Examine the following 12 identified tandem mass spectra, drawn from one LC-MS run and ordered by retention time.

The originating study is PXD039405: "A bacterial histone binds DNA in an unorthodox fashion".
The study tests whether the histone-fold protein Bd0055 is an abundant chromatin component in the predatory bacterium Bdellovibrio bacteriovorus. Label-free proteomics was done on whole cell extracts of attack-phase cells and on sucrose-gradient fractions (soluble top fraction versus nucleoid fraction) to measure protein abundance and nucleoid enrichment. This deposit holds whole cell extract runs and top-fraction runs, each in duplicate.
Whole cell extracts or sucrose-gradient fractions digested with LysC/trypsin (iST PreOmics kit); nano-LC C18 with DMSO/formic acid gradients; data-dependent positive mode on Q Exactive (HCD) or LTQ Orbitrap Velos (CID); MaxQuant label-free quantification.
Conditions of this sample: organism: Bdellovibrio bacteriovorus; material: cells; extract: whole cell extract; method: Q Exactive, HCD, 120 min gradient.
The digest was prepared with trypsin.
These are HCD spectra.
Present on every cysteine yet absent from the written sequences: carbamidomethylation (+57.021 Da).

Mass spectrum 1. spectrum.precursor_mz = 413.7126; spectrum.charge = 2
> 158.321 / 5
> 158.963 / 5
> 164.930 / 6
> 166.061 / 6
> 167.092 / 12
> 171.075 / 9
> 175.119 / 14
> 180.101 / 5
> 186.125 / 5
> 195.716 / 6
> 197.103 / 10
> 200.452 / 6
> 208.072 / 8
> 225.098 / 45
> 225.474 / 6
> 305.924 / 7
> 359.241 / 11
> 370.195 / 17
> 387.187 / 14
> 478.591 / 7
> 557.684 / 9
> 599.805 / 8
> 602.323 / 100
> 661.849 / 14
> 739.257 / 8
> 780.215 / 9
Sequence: SHGADALR 0.95
What each peak is: y(1) = 175.119, a(2) = 197.103, b(2) = 225.098, y(3) = 359.241, y(7)++ = 370.195, y(6) = 602.323

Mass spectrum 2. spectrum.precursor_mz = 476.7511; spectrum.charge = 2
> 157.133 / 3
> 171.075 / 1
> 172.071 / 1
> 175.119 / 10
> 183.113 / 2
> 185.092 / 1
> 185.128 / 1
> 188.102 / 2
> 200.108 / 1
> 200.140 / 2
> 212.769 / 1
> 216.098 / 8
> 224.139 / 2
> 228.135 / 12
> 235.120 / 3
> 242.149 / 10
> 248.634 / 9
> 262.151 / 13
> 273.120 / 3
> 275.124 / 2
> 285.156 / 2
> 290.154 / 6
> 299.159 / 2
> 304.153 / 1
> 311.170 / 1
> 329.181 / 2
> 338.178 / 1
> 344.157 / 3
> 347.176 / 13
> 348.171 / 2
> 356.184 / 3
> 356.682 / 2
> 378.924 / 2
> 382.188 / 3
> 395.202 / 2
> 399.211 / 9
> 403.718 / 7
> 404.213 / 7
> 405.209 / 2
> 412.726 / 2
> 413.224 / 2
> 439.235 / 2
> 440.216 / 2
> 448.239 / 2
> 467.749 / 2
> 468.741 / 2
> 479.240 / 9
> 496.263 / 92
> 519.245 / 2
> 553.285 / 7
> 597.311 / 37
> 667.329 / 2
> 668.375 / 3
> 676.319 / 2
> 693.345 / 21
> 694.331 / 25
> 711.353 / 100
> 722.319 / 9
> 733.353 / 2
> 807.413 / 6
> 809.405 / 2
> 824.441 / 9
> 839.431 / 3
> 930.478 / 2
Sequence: GAINTPHSR 0.99
What each peak is: int. AI-CO = 157.133, y(1) = 175.119, int. AI = 185.128, int. NT-CO = 188.102, int. IN-CO = 200.140, int. NT = 216.098, b(3)-H2O = 224.139, int. IN = 228.135, int. PH = 235.120, b(3) = 242.149, y(4)++ = 248.634, y(2) = 262.151, y(5)-H2O++ = 290.154, y(5)++ = 299.159, int. INT-H2O = 311.170, int. INT = 329.181, b(4)-H2O = 338.178, y(6)-H2O++ = 347.176, y(6)++ = 356.184, y(3)-NH3 = 382.188, y(3) = 399.211, y(7)-H2O++ = 403.718, y(7)-NH3++ = 404.213, y(7)++ = 412.726, b(5)-H2O = 439.235, b(5)-NH3 = 440.216, y(8)++ = 448.239, p-H2O++ = 467.749, y(4)-NH3 = 479.240, y(4) = 496.263, y(5) = 597.311, y(6)-H2O = 693.345, y(6)-NH3 = 694.331, y(6) = 711.353, y(7)-NH3 = 807.413, y(7) = 824.441

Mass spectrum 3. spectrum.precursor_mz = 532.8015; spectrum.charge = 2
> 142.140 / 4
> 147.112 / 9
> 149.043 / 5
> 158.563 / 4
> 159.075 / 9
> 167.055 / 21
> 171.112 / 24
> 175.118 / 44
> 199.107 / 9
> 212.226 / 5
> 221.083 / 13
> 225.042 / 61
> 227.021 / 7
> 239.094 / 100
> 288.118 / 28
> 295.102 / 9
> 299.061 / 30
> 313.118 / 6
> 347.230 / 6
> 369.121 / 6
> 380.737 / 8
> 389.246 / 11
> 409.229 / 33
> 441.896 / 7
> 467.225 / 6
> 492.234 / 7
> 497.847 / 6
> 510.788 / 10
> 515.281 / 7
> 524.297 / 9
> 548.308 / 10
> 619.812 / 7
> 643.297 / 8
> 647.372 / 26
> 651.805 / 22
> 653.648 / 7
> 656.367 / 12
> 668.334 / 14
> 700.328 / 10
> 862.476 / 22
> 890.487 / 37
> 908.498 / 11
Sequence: TGELVRPHR 0.90
What each peak is: b(2) = 159.075, y(1) = 175.118, b(3) = 288.118, y(6)-NH3++ = 380.737, y(6)++ = 389.246, y(3) = 409.229, p-NH3++ = 524.297, y(4)-NH3 = 548.308, y(5)-NH3 = 647.372, b(6) = 656.367, b(8) = 890.487

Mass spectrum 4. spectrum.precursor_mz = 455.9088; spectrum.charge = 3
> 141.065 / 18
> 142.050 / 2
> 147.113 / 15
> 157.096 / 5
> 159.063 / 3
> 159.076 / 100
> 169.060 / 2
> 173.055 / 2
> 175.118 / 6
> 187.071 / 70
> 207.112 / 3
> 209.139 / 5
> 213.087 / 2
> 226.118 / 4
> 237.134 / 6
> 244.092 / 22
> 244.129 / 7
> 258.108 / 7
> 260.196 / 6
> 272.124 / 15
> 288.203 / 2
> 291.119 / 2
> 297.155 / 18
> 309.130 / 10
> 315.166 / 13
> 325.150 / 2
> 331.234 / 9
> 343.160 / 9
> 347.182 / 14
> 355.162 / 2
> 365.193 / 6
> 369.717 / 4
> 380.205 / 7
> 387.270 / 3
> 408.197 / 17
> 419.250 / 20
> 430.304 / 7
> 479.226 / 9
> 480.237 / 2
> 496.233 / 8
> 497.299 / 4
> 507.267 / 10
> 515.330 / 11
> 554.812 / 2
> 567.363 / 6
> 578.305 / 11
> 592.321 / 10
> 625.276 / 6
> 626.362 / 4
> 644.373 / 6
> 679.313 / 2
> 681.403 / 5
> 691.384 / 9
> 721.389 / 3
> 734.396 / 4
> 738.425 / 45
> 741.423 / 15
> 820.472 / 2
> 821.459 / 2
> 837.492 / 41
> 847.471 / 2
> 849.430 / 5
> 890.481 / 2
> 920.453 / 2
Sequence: DAADGVVGNHVAIK 0.99
What each peak is: y(1) = 147.113, int. GV = 157.096, a(2) = 159.076, b(2)-H2O = 169.060, int. DG = 173.055, b(2) = 187.071, int. HV-CO = 209.139, int. HV = 237.134, int. ADG = 244.092, b(3) = 258.108, y(2) = 260.196, int. DGV = 272.124, int. GNH = 309.130, y(3) = 331.234, int. ADGV = 343.160, y(7)++ = 369.717, int. VGNH = 408.197, y(8)++ = 419.250, y(4) = 430.304, y(10)++ = 497.299, y(11)++ = 554.812, y(5) = 567.363, y(6) = 681.403, y(7) = 738.425, y(8)-NH3 = 820.472, y(8) = 837.492

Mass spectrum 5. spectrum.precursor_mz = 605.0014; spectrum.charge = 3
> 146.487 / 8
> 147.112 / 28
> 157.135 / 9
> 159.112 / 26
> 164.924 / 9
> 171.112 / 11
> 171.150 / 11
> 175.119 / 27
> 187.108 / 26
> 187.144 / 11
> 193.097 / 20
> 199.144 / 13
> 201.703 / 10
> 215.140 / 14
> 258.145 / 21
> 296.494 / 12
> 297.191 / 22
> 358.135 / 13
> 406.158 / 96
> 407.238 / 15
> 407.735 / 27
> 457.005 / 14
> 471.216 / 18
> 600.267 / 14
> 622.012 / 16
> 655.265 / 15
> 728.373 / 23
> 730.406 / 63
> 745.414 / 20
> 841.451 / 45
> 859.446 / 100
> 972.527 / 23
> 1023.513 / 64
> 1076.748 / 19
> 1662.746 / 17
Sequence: HKIEIGYLENDQLLK 0.90
What each peak is: y(1) = 147.112, y(3)++ = 187.144, int. NDQ = 358.135, int. NDQL = 471.216, y(6) = 730.406, b(7) = 841.451, y(7) = 859.446, y(8) = 972.527

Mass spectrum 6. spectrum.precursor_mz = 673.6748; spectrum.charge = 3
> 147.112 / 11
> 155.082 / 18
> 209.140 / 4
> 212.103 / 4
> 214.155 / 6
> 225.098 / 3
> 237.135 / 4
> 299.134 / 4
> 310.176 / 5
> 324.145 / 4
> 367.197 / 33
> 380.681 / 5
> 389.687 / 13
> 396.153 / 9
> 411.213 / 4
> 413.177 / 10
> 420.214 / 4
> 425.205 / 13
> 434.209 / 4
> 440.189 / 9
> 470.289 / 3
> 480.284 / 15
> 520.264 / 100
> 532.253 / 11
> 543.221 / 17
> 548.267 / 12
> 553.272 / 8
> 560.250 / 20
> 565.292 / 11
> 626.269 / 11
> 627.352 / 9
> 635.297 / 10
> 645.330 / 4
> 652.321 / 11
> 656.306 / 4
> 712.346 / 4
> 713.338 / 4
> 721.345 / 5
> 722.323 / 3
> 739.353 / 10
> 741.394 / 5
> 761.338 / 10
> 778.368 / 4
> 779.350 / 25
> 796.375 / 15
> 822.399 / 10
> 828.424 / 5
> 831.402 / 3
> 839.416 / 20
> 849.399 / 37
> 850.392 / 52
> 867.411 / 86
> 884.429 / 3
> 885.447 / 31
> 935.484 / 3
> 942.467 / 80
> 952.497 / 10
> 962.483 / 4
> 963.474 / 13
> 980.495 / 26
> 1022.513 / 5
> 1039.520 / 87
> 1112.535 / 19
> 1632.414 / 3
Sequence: QIWHSSGAIPGGSNFIGYK 0.99
What each peak is: y(1) = 147.112, int. PG = 155.082, int. PGG = 212.103, a(2) = 214.155, int. HS = 225.098, int. PGGS = 299.134, y(2) = 310.176, int. WH = 324.145, y(3) = 367.197, b(7)-H2O++ = 389.687, int. PGGSN = 413.177, b(8)-H2O++ = 425.205, b(8)++ = 434.209, y(4) = 480.284, y(10)++ = 520.264, b(4)-NH3 = 548.267, int. PGGSNF = 560.250, b(4) = 565.292, y(5) = 627.352, b(5)-NH3 = 635.297, b(5) = 652.321, b(6)-H2O = 721.345, b(6)-NH3 = 722.323, b(6) = 739.353, y(6) = 741.394, b(7)-H2O = 778.368, b(7)-NH3 = 779.350, b(7) = 796.375, y(7) = 828.424, a(8) = 839.416, b(8)-H2O = 849.399, b(8)-NH3 = 850.392, b(8) = 867.411, y(8) = 885.447, y(9) = 942.467, a(9) = 952.497, b(9)-H2O = 962.483, b(9)-NH3 = 963.474, b(9) = 980.495, y(10) = 1039.520

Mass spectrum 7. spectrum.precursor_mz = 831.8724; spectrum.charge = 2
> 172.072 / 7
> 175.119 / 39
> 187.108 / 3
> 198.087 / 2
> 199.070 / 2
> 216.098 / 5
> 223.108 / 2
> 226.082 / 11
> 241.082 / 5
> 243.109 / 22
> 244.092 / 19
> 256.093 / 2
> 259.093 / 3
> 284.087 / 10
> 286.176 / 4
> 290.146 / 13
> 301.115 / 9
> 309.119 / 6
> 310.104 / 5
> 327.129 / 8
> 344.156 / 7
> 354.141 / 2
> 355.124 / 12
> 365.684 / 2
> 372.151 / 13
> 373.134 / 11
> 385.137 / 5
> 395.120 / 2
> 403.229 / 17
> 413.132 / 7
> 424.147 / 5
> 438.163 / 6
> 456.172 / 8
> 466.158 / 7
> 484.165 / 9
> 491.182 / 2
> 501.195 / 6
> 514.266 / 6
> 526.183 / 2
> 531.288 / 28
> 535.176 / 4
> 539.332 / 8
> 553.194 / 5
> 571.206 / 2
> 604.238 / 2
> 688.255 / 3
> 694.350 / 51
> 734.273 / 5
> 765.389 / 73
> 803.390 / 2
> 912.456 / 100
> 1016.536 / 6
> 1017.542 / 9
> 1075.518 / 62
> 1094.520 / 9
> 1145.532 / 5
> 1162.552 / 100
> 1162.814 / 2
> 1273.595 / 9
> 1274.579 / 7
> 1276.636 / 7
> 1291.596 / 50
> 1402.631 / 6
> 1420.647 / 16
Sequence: AGNEESYFAYQLDR 0.99
What each peak is: int. GN = 172.072, y(1) = 175.119, int. NE-CO = 216.098, b(3)-NH3 = 226.082, int. EE-H2O = 241.082, b(3) = 243.109, int. NE = 244.092, int. EE = 259.093, y(2) = 290.146, int. GNE = 301.115, a(4) = 344.156, b(4)-H2O = 354.141, b(4)-NH3 = 355.124, b(4) = 372.151, int. NEE = 373.134, y(3) = 403.229, b(5)-NH3 = 484.165, b(5) = 501.195, y(4)-NH3 = 514.266, y(4) = 531.288, y(5) = 694.350, y(6) = 765.389, y(7) = 912.456, y(8) = 1075.518, y(9)-NH3 = 1145.532, y(9) = 1162.552, y(10)-H2O = 1273.595, y(10)-NH3 = 1274.579, y(10) = 1291.596, y(11)-H2O = 1402.631, y(11) = 1420.647

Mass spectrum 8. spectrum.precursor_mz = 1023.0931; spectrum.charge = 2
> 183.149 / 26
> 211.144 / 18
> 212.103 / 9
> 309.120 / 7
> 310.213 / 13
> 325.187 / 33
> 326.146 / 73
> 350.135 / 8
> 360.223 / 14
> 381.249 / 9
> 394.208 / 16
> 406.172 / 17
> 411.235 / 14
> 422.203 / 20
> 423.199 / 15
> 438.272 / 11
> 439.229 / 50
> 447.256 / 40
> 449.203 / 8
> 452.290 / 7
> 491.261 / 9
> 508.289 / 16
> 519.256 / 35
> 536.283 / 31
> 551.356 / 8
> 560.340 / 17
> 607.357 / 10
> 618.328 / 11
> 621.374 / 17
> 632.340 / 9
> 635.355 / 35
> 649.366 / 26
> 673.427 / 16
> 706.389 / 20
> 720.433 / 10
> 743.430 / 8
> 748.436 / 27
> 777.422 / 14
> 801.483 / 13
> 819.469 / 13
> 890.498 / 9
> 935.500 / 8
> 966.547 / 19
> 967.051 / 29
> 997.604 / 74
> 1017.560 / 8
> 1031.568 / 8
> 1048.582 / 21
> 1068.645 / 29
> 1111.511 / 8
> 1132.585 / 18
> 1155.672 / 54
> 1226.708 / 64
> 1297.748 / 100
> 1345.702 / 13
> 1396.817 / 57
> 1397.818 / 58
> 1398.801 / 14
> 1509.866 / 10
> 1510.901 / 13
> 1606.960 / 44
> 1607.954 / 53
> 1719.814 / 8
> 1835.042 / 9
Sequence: IPGGNPIVAASAPVQLISGGVK 0.99
What each peak is: a(2) = 183.149, b(2) = 211.144, int. NP = 212.103, int. PIV = 310.213, b(4) = 325.187, int. PGGN = 326.146, y(4) = 360.223, int. PIVA = 381.249, a(5) = 411.235, b(5)-NH3 = 422.203, int. PGGNP = 423.199, int. PVQL = 438.272, b(5) = 439.229, y(5) = 447.256, a(6) = 508.289, b(6)-NH3 = 519.256, b(6) = 536.283, int. PVQLI = 551.356, y(6) = 560.340, a(7) = 621.374, b(7)-NH3 = 632.340, b(7) = 649.366, y(7) = 673.427, b(8) = 748.436, y(8) = 801.483, b(9) = 819.469, b(10) = 890.498, y(21)++ = 966.547, y(21)++ M+1 = 967.051, y(10) = 997.604, b(12) = 1048.582, y(11) = 1068.645, y(12) = 1155.672, y(13) = 1226.708, y(14) = 1297.748, y(15) = 1396.817, y(15) M+1 = 1397.818, y(17) = 1606.960, y(17) M+1 = 1607.954, y(20) = 1835.042

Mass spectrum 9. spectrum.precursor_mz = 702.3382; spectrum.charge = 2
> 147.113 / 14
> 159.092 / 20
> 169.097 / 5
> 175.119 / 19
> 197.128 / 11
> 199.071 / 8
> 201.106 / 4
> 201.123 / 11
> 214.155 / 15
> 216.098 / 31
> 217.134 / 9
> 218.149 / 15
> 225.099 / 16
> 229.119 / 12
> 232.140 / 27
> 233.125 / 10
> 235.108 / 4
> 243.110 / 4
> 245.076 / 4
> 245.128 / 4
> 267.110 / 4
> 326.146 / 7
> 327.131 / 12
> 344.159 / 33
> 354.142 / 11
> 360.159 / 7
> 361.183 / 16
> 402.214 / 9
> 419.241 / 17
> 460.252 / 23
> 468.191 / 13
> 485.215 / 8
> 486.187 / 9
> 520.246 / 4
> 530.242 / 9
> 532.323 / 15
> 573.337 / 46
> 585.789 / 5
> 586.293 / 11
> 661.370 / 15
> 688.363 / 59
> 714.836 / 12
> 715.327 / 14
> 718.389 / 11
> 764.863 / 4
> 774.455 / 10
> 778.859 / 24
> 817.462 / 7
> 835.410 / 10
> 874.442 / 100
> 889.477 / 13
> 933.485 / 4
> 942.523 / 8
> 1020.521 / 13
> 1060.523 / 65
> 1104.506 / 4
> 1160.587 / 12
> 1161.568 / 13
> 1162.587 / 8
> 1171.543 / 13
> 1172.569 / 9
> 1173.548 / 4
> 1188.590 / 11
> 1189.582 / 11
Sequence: TNQWWDIVEGR 0.99
What each peak is: imm W = 159.092, y(1) = 175.119, b(2)-NH3 = 199.071, int. DI-CO = 201.123, b(2) = 216.098, int. DI = 229.119, y(2) = 232.140, int. NQ = 243.110, b(3)-H2O = 326.146, b(3)-NH3 = 327.131, b(3) = 344.159, y(3) = 361.183, y(4) = 460.252, b(4) = 530.242, y(5) = 573.337, y(9)-H2O++ = 585.789, y(6) = 688.363, y(7) = 874.442, y(8) = 1060.523, y(9) = 1188.590
Probable second peptide in the scan: SHEVHEALTSHAEQILMDLELPFR, 4+, precursor 701.35. Ions: b(2) = 225.099, b(3) = 354.142, y(3) = 419.241, y(4) = 532.323, y(5) = 661.370, y(6) = 774.455, y(7) = 889.477, y(8) = 1020.521

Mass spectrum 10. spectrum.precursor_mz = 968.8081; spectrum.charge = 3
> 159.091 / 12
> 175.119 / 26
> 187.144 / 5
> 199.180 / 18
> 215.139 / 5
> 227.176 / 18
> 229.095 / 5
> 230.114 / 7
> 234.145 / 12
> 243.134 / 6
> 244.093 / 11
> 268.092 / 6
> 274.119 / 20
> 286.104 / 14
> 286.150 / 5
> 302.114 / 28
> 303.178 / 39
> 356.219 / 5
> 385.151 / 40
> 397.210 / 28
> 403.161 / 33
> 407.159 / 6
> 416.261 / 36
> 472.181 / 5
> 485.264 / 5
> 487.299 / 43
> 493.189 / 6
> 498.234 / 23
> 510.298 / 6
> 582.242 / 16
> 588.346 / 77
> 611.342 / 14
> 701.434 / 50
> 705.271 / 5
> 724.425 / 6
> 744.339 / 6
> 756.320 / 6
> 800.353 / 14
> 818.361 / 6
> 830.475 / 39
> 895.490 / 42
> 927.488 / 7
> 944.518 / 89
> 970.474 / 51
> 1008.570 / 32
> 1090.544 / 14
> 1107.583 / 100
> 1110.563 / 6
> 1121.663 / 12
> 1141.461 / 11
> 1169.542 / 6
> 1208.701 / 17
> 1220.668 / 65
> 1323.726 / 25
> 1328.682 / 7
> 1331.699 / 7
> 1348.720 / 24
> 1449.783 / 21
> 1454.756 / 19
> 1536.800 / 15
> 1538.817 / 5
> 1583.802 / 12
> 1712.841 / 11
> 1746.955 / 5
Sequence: DWTINNNENGPLSTQLYNEITAIQR 0.99
What each peak is: imm W = 159.091, y(1) = 175.119, int. TI-CO = 187.144, int. TI = 215.139, int. NN = 229.095, int. TQ = 230.114, int. EI = 243.134, int. NE = 244.093, a(2) = 274.119, y(2)-NH3 = 286.150, b(2) = 302.114, y(2) = 303.178, b(3)-H2O = 385.151, b(3) = 403.161, int. YNE = 407.159, y(3) = 416.261, int. NNNE = 472.181, y(4) = 487.299, b(4)-H2O = 498.234, y(5) = 588.346, y(6) = 701.434, b(6) = 744.339, y(7) = 830.475, y(8)-NH3 = 927.488, y(8) = 944.518, y(9)-NH3 = 1090.544, y(9) = 1107.583, b(10)-NH3 = 1141.461, y(10) = 1220.668, y(11)-NH3 = 1331.699, y(11) = 1348.720, y(12) = 1449.783, y(13) = 1536.800, y(15) = 1746.955

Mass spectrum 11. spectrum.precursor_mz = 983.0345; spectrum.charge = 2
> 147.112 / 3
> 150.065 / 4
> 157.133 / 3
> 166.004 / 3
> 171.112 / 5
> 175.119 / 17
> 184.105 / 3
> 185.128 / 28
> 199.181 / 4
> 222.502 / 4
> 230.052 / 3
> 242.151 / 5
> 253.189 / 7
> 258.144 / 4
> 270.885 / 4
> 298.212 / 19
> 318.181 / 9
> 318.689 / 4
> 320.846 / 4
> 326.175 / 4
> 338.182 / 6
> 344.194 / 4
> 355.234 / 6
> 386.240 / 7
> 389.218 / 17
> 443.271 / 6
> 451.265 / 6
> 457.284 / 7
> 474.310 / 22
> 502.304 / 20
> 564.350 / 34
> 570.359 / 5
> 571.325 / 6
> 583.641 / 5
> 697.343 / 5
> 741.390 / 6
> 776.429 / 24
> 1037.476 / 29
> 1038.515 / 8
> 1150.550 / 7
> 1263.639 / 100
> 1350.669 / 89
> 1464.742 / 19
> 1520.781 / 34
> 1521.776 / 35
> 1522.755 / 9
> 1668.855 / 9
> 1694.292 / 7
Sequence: LALFGISPEFNPDLLYR 0.90
What each peak is: a(2) = 157.133, int. GI = 171.112, y(1) = 175.119, b(2) = 185.128, int. GIS = 258.144, b(3) = 298.212, int. LFG = 318.181, y(2) = 338.182, int. ALFG = 389.218, y(3) = 451.265, a(5) = 474.310, b(5) = 502.304, y(4) = 564.350, y(6) = 776.429, y(10) = 1263.639, y(11) = 1350.669, y(13) = 1520.781, y(13) M+1 = 1521.776

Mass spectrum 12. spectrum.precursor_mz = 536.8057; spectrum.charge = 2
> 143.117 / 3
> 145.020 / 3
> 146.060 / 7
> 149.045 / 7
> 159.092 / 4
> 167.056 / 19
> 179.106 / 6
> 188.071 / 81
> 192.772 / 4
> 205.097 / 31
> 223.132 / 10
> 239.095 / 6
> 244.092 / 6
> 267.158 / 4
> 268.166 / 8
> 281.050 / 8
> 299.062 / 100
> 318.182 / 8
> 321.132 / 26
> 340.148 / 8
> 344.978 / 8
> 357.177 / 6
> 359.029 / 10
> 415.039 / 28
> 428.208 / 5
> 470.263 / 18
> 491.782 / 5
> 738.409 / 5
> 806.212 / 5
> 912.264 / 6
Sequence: LGGELLATLW 0.90
What each peak is: a(2) = 143.117, imm W = 159.092, y(1) = 205.097, y(2) = 318.182, b(4) = 357.177, b(5) = 470.263